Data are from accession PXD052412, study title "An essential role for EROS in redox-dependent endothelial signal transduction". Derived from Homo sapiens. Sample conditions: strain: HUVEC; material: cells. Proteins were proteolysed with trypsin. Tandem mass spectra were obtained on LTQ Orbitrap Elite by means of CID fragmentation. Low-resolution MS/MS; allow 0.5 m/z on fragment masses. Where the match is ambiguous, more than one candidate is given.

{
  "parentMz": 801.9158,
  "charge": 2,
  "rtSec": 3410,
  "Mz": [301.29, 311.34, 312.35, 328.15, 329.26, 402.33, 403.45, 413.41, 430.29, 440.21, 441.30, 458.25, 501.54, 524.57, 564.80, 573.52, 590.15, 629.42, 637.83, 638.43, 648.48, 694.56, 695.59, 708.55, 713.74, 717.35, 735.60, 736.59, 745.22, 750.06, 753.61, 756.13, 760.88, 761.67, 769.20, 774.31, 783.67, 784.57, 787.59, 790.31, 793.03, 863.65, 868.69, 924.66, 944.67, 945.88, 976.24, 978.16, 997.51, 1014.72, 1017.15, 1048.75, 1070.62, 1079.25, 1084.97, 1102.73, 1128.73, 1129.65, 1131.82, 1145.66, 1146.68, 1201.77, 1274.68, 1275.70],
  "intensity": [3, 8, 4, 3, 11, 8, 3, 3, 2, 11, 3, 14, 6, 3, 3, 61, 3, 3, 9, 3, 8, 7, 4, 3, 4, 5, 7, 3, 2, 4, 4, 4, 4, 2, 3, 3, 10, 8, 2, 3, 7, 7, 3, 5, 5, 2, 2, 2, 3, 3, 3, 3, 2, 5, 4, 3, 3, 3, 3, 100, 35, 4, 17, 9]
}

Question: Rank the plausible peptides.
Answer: NTIEPGQQSFVQVR (0.99)

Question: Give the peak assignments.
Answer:
  301.29 a3
  311.34 b3-H2O
  329.26 b3
  402.33 y3
  403.45 y3 isotope
  430.29 a4
  440.21 b4-H2O
  458.25 b4
  573.52 y10++
  637.83 y11++
  648.48 y5
  735.60 y6
  736.59 y6 isotope
  793.03 precursor-H2O++
  863.65 y7
  1048.75 y9
  1102.73 b10
  1128.73 y10-NH3
  1145.66 y10
  1146.68 y10 isotope
  1201.77 b11
  1274.68 y11
  1275.70 y11 isotope

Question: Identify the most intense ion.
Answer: Ion: y10. m/z: 1145.66. Corresponds to the last 10 residues (PGQQSFVQVR), charge 1+.

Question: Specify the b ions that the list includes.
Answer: b3, b4, b10 and b11.

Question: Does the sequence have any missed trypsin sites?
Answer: The peptide contains none.

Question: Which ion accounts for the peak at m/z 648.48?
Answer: m/z 648.48: y5, the last 5 residues (FVQVR), charge 1+.